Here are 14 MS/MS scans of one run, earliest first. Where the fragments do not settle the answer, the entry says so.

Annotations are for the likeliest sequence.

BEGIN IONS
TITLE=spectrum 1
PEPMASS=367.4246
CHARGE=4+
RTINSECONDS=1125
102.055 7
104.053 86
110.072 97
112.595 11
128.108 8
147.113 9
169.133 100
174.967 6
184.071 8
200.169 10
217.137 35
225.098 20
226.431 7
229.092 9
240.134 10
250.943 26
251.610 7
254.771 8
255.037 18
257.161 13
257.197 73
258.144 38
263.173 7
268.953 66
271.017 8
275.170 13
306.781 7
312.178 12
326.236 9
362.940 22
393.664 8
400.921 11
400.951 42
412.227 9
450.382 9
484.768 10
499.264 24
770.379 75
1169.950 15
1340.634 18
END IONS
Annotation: Imm-M at 104.053, Imm-H at 110.072, y1 at 147.113, a2 at 217.137, y2-H2O at 257.161, y2-NH3 at 258.144, y2 at 275.170, y3 at 412.227, y4 at 499.264, y7 at 770.379
Possible sequences:
* LMNNSHGVDSHQK, 0.90

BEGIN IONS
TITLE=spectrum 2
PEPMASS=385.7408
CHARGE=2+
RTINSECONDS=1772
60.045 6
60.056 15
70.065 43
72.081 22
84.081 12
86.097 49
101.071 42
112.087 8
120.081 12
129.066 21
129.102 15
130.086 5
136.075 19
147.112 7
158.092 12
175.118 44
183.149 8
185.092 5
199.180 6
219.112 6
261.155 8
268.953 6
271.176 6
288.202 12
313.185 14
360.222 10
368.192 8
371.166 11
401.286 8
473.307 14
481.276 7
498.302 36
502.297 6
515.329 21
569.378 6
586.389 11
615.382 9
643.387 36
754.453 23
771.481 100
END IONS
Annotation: a1 at 60.045, Imm-P at 70.065, Imm-V at 72.081, Imm-K-NH3 at 84.081, Imm-L/I at 86.097, y1-H2O at 129.102, y1-NH3 at 130.086, y1 at 147.112, b2 at 185.092, y2 at 261.155, y3 at 360.222, y4 at 473.307, y5 at 586.389
Possible sequences:
* SPLLVNK, 0.99
Apparently also in the isolation window: GAGANILR/2 at m/z 386.23, with b2 at 129.066, y1 at 175.118, y2 at 288.202, b5 at 371.166, y3 at 401.286, y4 at 515.329, y6 at 643.387

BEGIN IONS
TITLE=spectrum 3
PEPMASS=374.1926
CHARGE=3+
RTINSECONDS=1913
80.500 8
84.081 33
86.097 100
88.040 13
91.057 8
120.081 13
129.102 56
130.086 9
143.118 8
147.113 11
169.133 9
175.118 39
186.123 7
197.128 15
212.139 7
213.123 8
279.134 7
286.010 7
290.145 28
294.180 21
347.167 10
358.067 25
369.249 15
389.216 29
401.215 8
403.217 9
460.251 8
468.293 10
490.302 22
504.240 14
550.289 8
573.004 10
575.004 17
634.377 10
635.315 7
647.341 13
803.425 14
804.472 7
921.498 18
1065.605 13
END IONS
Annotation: Imm-K-NH3 at 84.081, Imm-L/I at 86.097, Imm-D at 88.040, y1 at 175.118, b2-CH4SO at 212.139, y2 at 290.145, b3 at 389.216, y4 at 504.240
Possible sequences:
* KM[Oxidation]LLDDVDR, 0.99

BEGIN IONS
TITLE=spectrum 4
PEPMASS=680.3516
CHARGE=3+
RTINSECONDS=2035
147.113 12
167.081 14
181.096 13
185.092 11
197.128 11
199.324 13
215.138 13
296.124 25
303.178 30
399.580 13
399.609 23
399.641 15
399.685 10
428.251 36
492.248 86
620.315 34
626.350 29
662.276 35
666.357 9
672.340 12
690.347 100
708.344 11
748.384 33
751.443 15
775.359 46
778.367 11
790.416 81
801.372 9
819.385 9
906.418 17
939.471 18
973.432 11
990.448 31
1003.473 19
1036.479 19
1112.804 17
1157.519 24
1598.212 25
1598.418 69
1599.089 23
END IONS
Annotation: y1 at 147.113, y4-CH4SO at 428.251, y4 at 492.248, y6-CH4SO at 626.350, b14-H2O++ at 666.357, y6-H2O at 672.340, y6 at 690.347, b8 at 751.443, y16++ at 801.372, y7 at 819.385, y8 at 906.418, y9-CH4SO at 939.471, y9 at 1003.473
Possible sequences:
* IKPVNAAGVGEPSEPTPM[Oxidation]TK, 0.90

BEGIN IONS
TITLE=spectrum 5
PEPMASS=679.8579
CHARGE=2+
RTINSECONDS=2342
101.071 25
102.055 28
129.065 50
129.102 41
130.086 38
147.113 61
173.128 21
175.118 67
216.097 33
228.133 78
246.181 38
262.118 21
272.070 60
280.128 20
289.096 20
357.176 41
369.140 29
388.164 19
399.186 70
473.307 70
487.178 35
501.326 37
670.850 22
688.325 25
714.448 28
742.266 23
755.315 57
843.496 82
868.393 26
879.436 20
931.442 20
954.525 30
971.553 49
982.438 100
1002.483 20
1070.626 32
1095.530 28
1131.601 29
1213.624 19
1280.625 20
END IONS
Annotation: a1 at 101.071, Imm-E at 102.055, y1-H2O at 129.102, y1-NH3 at 130.086, y1 at 147.113, int(VQ) at 228.133, y2 at 246.181, b2-NH3 at 272.070, b2 at 289.096, int(VQE) at 357.176, b3 at 388.164, y4 at 473.307, precursor-H2O++ at 670.850, y6 at 714.448, b6-H2O at 755.315, y7 at 843.496, b7-H2O at 868.393, y8-NH3 at 954.525, y8 at 971.553, b8-H2O at 982.438, y9 at 1070.626, b9-H2O at 1095.530, y10-NH3 at 1213.624
Possible sequences:
* QC[Carbamidomethyl]VQEQINIVK, 0.99

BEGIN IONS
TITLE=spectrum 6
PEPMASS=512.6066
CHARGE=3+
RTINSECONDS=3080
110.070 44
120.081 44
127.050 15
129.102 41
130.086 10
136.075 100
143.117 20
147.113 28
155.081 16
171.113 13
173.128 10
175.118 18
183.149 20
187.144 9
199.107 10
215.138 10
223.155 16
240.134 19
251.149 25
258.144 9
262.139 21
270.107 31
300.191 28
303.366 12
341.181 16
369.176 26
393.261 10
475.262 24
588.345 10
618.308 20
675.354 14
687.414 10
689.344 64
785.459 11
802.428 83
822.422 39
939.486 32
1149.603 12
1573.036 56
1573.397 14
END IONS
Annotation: Imm-H at 110.070, y1-H2O at 129.102, y1-NH3 at 130.086, y1 at 147.113, a3 at 258.144, y2 at 262.139, b4-H2O at 369.176, y5 at 618.308, y6 at 689.344, y7 at 802.428, y8 at 939.486
Possible sequences:
* DGLTPLHLAVQEDK, 0.90

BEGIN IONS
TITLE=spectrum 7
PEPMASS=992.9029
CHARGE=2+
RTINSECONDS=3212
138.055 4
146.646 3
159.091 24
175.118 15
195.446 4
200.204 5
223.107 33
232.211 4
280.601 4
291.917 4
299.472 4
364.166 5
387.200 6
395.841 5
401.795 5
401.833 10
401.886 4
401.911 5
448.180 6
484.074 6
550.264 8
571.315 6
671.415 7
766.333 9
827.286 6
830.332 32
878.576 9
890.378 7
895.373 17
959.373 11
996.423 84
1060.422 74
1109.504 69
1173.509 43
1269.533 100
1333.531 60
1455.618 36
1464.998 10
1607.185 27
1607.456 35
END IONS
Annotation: Imm-W at 159.091, y1 at 175.118, a2 at 223.107, y3-CH4SO at 387.200, b5-H2O at 448.180, y4-CH4SO at 550.264, y6-CH4SO at 766.333, y6 at 830.332, y7-CH4SO at 895.373, y7 at 959.373, y8-CH4SO at 996.423, y8 at 1060.422, y9-CH4SO at 1109.504, y9 at 1173.509, y10-CH4SO at 1269.533, y10 at 1333.531, y11-CH4SO at 1455.618
Possible sequences:
* SYGGTWC[Carbamidomethyl]LTESEYM[Oxidation]ER, 0.90

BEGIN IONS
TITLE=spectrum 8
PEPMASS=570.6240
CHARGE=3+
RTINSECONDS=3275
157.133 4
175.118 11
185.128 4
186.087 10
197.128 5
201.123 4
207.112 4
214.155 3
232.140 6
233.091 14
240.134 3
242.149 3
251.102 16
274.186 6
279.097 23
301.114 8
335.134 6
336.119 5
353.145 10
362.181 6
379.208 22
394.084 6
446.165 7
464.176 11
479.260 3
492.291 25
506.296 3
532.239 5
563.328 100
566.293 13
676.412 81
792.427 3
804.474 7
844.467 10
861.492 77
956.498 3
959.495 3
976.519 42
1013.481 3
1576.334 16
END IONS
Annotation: y1 at 175.118, y2 at 274.186, y4 at 566.293, b10-H2O at 1013.481
Possible sequences:
* LPSTTLSDESIYEVR, 0.60
* none of these, 0.40
Apparently also in the isolation window: YDGQIAIFGR/2 at m/z 570.29, with y2 at 232.140, b2 at 279.097, b3 at 336.119, y3 at 379.208, b4 at 464.176, y4 at 492.291, y5 at 563.328, y6 at 676.412, y7 at 804.474, y8 at 861.492, y9 at 976.519

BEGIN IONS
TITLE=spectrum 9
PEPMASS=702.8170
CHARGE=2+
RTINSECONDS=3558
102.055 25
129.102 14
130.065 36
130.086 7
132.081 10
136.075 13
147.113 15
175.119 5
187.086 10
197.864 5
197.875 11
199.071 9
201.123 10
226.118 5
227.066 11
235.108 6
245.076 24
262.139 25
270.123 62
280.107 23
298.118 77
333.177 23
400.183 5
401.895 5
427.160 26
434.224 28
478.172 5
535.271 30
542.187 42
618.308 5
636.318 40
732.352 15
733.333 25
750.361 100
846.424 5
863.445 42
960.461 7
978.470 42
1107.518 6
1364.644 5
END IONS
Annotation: Imm-E at 102.055, y1-H2O at 129.102, y1-NH3 at 130.086, y1 at 147.113, int(ED-H2O) at 227.066, int(ED) at 245.076, y2 at 262.139, a2 at 270.123, b2-H2O at 280.107, b2 at 298.118, y3 at 333.177, b3 at 427.160, y4 at 434.224, y5 at 535.271, b4 at 542.187, y6-H2O at 618.308, y6 at 636.318, y7-H2O at 732.352, y7-NH3 at 733.333, y7 at 750.361, y8-NH3 at 846.424, y8 at 863.445, y9-H2O at 960.461, y9 at 978.470, y10 at 1107.518
Possible sequences:
* [Gln->pyro-Glu]-QWEDLNTTTADK, 0.99

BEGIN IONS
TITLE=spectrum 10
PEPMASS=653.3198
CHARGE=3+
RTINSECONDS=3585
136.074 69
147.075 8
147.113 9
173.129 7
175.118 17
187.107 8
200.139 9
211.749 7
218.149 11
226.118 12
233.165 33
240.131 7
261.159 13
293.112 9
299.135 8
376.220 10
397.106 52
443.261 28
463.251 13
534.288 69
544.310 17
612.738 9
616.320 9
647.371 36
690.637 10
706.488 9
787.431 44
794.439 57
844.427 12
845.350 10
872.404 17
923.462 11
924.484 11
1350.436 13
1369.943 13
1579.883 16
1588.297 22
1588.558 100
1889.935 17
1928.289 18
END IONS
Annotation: Imm-Y at 136.074, y1 at 147.113, y2-H2O at 200.139, y2 at 218.149, y4 at 376.220, y5 at 463.251, y6 at 534.288, y7 at 647.371, y8 at 794.439, b8 at 872.404
Possible sequences:
* ANDTNKEVYEFLASASAK, 0.90

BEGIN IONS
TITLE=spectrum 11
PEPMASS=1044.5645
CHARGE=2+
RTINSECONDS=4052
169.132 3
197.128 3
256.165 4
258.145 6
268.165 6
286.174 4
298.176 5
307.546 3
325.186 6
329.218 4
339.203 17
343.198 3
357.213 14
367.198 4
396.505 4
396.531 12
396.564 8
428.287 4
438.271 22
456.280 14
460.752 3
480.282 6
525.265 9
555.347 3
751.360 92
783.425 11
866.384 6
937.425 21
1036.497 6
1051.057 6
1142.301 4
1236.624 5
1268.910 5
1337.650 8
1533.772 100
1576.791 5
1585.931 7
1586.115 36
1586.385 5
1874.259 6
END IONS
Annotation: int(VP-CO) at 169.132, int(VP) at 197.128, int(SIG) at 258.145, b3-H2O at 268.165, b3 at 286.174, int(PVT) at 298.176, int(VSIG) at 357.213, y3 at 367.198, a5 at 428.287, b5-H2O at 438.271, b5 at 456.280, y5 at 525.265, b6 at 555.347, y7 at 751.360, y8 at 866.384, y9 at 937.425, y10 at 1036.497, y13 at 1337.650, y15 at 1533.772
Possible sequences:
* VVSIGVPVTSLVADPETGYGK, 0.95

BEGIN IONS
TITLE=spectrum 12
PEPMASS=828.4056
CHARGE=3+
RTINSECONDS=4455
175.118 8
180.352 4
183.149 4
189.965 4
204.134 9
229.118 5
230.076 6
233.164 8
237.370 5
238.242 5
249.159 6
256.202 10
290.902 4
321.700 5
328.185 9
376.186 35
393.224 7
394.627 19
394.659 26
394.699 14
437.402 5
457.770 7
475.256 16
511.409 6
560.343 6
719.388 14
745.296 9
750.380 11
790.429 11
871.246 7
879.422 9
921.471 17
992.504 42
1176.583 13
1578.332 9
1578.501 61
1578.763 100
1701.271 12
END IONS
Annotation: y2 at 204.134, a2 at 233.164, int(DLV) at 328.185, b3 at 376.186, int(FDLV) at 475.256, y7 at 719.388, y8 at 790.429, y9 at 921.471, y10 at 992.504, b11 at 1176.583
Possible sequences:
* LFDLVVM[Oxidation]PGGMGGSNAMASSELVGK, 0.50
* LFDLVVMPGGM[Oxidation]GGSNAMASSELVGK, 0.35
Localization is not certain.

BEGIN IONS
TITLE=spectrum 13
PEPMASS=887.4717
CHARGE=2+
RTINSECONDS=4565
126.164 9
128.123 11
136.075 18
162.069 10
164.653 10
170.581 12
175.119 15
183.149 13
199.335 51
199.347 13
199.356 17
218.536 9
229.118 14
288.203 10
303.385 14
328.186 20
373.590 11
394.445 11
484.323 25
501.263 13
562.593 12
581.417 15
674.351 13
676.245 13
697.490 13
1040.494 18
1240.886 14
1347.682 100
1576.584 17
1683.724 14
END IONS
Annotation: Imm-Y at 136.075, y1 at 175.119, b2 at 229.118, y2 at 288.203, b3 at 328.186, y11++ at 674.351, y8 at 1040.494, y11 at 1347.682
Possible sequences:
* IDVVPPISEFPYELR, 0.90

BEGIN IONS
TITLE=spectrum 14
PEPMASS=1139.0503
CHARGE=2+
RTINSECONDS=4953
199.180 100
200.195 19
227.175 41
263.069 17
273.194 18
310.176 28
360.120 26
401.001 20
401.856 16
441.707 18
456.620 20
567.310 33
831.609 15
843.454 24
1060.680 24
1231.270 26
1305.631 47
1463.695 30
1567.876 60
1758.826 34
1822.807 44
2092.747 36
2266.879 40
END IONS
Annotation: a2 at 199.180, b2 at 227.175, int(DM[Oxidation]) at 263.069, y2 at 310.176, int(PDM[Oxidation]) at 360.120, y5 at 567.310, y7 at 843.454, y11 at 1305.631, y13 at 1463.695, y16 at 1822.807
Possible sequences:
* LLLDPDM[Oxidation]SAAEFDYLSGIYK, 0.90

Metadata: Origin (species): Schistosoma mansoni. Recorded for this sample: material: esophageal fragment of adult worm; time: adult, 45 days after mouse infection. The digesting enzyme was trypsin. Spectrometer: Q Exactive HF.